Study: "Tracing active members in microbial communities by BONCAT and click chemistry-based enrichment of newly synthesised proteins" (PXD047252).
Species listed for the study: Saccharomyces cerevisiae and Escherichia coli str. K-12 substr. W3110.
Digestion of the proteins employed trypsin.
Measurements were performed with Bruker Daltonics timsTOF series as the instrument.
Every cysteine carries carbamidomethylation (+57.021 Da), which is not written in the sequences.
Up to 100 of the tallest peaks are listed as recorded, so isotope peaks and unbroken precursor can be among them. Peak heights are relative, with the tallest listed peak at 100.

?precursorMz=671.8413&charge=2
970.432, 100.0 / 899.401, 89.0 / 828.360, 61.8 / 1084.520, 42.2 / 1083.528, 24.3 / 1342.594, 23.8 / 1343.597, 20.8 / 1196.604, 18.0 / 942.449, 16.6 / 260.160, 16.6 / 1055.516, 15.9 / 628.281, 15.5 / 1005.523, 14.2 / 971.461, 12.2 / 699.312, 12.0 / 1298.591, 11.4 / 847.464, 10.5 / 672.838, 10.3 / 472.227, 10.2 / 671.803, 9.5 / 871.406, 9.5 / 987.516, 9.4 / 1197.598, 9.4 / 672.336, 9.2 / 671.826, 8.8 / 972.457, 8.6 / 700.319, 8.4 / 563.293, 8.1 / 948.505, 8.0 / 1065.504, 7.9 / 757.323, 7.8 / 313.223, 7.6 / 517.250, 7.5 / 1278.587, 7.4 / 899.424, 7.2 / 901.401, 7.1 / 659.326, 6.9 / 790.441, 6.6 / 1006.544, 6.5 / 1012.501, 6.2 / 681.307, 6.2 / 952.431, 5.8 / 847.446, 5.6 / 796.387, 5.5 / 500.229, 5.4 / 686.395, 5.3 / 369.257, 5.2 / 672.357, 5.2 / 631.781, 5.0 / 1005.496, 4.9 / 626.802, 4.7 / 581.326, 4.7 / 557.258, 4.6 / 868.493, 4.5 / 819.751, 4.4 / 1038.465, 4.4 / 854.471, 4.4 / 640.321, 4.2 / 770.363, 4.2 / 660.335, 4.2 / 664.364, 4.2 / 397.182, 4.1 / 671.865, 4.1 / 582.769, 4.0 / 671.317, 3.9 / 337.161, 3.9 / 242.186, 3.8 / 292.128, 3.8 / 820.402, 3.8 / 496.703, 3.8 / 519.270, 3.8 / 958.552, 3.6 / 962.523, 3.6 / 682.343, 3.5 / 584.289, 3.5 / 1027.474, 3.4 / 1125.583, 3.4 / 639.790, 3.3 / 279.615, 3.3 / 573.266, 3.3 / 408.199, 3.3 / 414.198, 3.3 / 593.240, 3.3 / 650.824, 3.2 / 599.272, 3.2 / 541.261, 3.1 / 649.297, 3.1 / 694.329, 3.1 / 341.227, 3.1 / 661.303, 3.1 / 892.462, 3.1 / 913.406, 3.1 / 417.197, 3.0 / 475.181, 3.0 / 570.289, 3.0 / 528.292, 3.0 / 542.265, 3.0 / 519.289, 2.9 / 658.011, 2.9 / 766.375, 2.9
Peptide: AAGHYQAEAALLQ
Conf.: very strong
Mods: none
Calculated monoisotopic mass: 1341.6677 Da
Mass error: +0.2 ppm
Matched intensity: 45%
Backbone bonds with an ion: 9 of 12
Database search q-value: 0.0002
Organism: Escherichia coli
Peptide ends: one end was not made by the enzyme
Ion assignments: y2 260.16, internal-YQ 292.13, b4 337.16, a5 472.23, b5 500.23, y10-H2O++ 563.29, b6 628.28, b7-H2O 681.31, b7 699.31, b7 M+1 700.32, b8 828.36, a9 871.41, b9 899.40, b10-H2O 952.43, b10 970.43, b11-H2O 1065.50, b11 1083.53, b12 1196.60, b12 M+1 1197.60